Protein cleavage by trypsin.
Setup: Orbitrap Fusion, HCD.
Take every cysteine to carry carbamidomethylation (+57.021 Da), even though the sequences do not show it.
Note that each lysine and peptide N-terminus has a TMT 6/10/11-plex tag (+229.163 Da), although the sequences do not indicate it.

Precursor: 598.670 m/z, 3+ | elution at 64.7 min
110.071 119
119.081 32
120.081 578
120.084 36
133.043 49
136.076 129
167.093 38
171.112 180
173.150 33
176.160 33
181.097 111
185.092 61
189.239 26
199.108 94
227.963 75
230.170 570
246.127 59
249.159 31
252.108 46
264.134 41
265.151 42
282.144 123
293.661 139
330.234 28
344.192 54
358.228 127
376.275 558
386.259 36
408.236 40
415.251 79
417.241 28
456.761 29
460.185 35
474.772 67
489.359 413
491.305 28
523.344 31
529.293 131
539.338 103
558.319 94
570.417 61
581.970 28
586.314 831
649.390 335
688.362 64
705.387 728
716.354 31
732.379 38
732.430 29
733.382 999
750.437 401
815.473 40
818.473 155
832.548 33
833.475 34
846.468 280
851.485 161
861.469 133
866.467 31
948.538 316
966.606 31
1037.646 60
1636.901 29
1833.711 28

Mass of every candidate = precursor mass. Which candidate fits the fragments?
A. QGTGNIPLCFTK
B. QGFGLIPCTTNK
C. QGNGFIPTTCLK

Choice C (QGNGFIPTTCLK). Match counts for b and y ions: 3 for A, 4 for B and 13 for C.

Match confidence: confident
Fragment annotation:
| m/z | ion |
|---|---|
| 120.081 | F immonium |
| 133.043 | C(cam) immonium |
| 171.112 | PT-28 internal |
| 181.097 | PT-18 internal |
| 199.108 | PT internal |
| 230.170 | intact tag |
| 330.234 | a1 |
| 358.228 | b1 |
| 376.275 | y1 |
| 415.251 | b2 |
| 417.241 | y5-18^2+ |
| 460.185 | PTTC internal |
| 474.772 | y6^2+ |
| 489.359 | y2 |
| 529.293 | b3 |
| 558.319 | a4 |
| 586.314 | b4 |
| 649.390 | y3 |
| 705.387 | a5 |
| 716.354 | b5-17 |
| 732.430 | y4-18 |
| 733.382 | b5 |
| 750.437 | y4 |
| 818.473 | a6 |
| 833.475 | y5-18 |
| 846.468 | b6 |
| 851.485 | y5 |
| 948.538 | y6 |